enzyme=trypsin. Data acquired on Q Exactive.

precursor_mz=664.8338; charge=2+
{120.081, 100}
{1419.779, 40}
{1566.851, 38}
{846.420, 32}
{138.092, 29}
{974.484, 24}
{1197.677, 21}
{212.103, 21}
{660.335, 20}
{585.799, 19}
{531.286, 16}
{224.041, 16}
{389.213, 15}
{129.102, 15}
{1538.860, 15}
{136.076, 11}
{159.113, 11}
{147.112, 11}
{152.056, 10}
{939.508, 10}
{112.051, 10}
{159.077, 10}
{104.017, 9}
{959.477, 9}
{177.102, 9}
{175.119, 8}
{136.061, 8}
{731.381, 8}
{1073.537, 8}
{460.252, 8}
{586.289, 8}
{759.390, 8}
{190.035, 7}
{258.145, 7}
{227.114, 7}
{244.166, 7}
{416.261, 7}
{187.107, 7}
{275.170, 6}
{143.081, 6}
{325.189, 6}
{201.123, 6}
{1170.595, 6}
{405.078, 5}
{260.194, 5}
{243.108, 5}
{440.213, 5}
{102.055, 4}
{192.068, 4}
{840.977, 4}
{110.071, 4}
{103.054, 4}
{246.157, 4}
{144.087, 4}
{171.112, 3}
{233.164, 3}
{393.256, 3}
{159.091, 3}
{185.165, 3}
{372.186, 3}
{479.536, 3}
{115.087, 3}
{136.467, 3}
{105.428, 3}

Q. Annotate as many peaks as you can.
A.
- 175.119: y1+
- 246.157: y2+
- 416.261: y4+
- 731.381: y6+
- 846.420: y7+
- 1073.537: y9+
- 1170.595: y10+
- 585.799: y10++
- 159.077: b2+
- 102.055: imm(E)
- 159.091: imm(W)

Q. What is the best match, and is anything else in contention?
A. GTPNLDWEGLAR - confident, 99%

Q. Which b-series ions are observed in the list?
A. b2.

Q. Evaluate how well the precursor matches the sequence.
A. The deviation from the calculated m/z of 664.8333 is +0.7 ppm.

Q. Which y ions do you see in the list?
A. y1, y2, y4, y6, y7, y9 and y10.

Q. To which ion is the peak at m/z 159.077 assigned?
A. The peak at m/z 159.077 belongs to b2+, i.e. the first 2 residues (GT), charge 1+.